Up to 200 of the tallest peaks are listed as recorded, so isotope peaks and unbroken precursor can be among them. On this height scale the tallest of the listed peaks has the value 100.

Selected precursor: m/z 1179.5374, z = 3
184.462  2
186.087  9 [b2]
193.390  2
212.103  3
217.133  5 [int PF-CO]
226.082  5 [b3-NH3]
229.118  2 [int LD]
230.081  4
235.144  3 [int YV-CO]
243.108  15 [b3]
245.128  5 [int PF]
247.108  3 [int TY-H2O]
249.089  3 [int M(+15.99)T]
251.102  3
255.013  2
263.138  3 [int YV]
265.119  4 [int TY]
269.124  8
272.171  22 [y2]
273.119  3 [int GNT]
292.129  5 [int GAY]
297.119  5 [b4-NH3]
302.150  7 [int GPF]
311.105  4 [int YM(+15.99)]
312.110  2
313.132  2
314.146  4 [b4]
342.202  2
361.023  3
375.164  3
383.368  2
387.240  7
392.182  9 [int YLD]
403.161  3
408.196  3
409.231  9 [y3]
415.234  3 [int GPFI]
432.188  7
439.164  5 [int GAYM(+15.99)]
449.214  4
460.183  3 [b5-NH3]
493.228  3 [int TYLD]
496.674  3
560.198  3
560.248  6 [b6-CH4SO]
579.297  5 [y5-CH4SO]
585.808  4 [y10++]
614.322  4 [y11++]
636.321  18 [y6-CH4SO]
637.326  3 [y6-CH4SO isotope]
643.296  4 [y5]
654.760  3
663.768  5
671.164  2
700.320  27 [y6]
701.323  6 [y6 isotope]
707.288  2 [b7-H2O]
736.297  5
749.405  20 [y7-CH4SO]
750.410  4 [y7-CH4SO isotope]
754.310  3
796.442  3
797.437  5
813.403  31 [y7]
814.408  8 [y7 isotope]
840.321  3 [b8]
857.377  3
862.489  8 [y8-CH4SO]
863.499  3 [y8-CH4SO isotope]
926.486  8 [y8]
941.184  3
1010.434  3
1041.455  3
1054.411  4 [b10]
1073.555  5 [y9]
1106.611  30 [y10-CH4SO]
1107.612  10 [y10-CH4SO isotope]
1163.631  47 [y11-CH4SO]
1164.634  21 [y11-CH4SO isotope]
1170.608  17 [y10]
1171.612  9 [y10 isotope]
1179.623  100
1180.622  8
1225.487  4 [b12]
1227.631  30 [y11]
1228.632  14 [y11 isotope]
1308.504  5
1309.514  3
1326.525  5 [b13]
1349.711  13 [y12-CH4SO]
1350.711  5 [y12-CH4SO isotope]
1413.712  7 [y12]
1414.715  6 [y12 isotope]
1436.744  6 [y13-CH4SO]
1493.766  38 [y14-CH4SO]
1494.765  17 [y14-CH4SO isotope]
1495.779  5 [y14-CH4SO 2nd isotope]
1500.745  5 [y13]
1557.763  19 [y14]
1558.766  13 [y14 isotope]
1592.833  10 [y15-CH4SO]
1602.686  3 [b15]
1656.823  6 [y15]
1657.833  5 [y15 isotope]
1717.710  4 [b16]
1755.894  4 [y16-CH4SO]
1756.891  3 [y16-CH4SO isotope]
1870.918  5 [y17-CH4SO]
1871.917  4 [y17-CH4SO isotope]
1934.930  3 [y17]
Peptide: GQGAYM(+15.99)TDVDGNTYLDYVGSWGPFILGSM(+15.99)HPR
Confidence: 99%
Next best: none in contention
Modified residues: oxidation on M6 and oxidation on M29; Formula: C157H226N40O50S2; Precursor error: +2.6 ppm; Explained intensity: 75%; Source protein: Glutamate-1-semialdehyde 2,1-aminomutase (hemL, Q8KAQ7); Residues: 42-73; Organism: Chlorobaculum tepidum; Measured neutral mass: 3535.590 Da; Stretches of unproven order: G1-Q2, Y5-D8, V9-D10, G11-N12, Y14-L15, S28-M29, P31-R32

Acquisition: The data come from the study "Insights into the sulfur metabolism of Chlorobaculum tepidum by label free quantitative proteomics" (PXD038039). Biological source: Chlorobaculum tepidum TLS. The sample: material: whole cell lysate; time: 40 hours post incubation. Enzyme used for proteolysis: trypsin. Fragmentation mode: HCD.